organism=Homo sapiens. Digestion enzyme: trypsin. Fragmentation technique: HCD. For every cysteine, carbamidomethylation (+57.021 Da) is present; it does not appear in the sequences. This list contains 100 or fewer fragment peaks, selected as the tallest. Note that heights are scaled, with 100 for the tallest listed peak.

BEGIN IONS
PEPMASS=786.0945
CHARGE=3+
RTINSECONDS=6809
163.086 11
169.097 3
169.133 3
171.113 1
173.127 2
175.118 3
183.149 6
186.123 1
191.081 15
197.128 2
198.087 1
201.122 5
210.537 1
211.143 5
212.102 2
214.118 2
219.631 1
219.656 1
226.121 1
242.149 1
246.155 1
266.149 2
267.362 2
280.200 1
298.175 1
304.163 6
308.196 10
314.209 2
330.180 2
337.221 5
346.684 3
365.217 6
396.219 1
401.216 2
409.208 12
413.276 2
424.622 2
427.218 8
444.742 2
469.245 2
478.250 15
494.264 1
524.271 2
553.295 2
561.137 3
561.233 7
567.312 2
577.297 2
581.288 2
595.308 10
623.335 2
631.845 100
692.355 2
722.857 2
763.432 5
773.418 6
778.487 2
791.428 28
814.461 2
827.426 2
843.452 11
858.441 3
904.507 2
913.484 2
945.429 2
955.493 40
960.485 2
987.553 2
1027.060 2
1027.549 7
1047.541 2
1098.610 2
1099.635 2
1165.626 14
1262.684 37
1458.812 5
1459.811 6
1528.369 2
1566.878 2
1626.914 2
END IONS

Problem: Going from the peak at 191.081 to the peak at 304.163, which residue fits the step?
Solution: The spacing comes out at 113.082. That corresponds to leucine or isoleucine (L/I), residue mass 113.084.

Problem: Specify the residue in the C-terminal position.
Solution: R (arginine).

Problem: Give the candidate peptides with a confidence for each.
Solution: (carb)-FIPLSEPAPVPPIPNEQQLAR (prob. 0.99)

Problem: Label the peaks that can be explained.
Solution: 175.118: y1, 246.155: y2, 858.441: y7, 955.493: y8, 478.250: y8++, 1165.626: y10, 1262.684: y11, 631.845: y11++, 1458.812: y13, 1626.914: y15, 1027.060: y19++, 191.081: b1, 304.163: b2, 401.216: b3, 827.426: b7, 469.245: y8-H2O++, 623.335: y11-NH3++, 913.484: y17-NH3++, 163.086: a1, 169.097: internal-PA, 169.133: internal-PV-CO, 173.127: internal-LS-CO, 183.149: internal-IP-CO, 197.128: internal-PV, 201.122: internal-LS, 211.143: internal-IP, 212.102: internal-PN, 242.149: internal-QL, 266.149: internal-PAP, 298.175: internal-PLS, 308.196: internal-PPI, 365.217: internal-PAPV, 427.218: internal-PLSE, 524.271: internal-PLSEP, 595.308: internal-PLSEPA, 1459.811: y13 iso1

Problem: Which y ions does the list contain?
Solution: y1, y2, y7, y8, y10, y11, y13, y15 and y19.

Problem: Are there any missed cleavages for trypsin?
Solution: There are none.